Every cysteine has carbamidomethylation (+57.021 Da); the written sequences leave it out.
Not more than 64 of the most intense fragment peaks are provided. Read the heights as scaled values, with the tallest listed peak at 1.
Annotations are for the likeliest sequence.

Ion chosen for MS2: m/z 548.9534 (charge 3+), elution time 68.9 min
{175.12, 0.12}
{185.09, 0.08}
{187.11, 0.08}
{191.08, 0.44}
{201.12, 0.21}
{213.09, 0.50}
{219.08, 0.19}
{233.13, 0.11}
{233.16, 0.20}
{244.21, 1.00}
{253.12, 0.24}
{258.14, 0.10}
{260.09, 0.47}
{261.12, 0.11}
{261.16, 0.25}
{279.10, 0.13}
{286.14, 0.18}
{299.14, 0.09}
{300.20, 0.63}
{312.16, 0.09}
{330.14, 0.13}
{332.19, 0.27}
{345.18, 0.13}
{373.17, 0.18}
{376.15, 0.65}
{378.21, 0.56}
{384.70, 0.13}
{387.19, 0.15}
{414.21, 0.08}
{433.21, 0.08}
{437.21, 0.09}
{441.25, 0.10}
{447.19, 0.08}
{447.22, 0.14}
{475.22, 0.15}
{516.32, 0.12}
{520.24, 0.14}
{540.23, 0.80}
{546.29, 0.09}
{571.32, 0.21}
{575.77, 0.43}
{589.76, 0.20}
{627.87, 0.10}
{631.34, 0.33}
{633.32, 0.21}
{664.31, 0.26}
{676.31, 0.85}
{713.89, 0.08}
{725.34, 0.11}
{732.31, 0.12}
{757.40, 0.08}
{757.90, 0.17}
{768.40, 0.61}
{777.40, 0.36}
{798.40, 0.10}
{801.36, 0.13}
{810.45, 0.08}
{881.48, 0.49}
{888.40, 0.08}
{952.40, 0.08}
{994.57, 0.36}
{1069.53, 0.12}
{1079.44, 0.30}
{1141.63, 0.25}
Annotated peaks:
* 191.08 = a(2)
* 219.08 = b(2)
* 258.14 = y(2)-NH3
* 260.09 = int(SGD)
* 286.14 = int(GDI)
* 332.19 = y(3)
* 373.17 = int(SGDI)
* 384.70 = y(7)++
* 433.21 = int(GDIF)
* 437.21 = int(LHDA)
* 441.25 = y(8)++
* 516.32 = y(5)
* 571.32 = y(10)++
* 627.87 = y(11)++
* 631.34 = y(6)
* 713.89 = y(13)++
* 757.40 = y(14)++
* 768.40 = y(7)
* 881.48 = y(8)
* 994.57 = y(9)
* 1141.63 = y(10)
Matches:
#1 MSGDIFLLHDAIGQK [99%]
Mods: none | Formula: C73H117N19O22S | Calculated mass: 1643.8341 Da | Precursor error: +2.6 ppm | Matched intensity: 32% | Cleavages seen: 10 of 14 | Taxon: Entamoeba histolytica | Order not fixed by the main ion series: G3-D4, A11-I12, G13-K15

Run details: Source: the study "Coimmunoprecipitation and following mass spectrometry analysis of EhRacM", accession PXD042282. Organism of origin: Entamoeba histolytica HM-1:IMSS. Conditions of this sample: strain: HM-1:IMSS; material: trophozoites; genotype: empty vector (pEhEx-HA mock); treatment: DSP crosslinking; medium: BIS medium; extract: anti-HA co-immunoprecipitation eluate. Digestion was done with trypsin. The mass spectrometer used for acquisition was Orbitrap Fusion Lumos.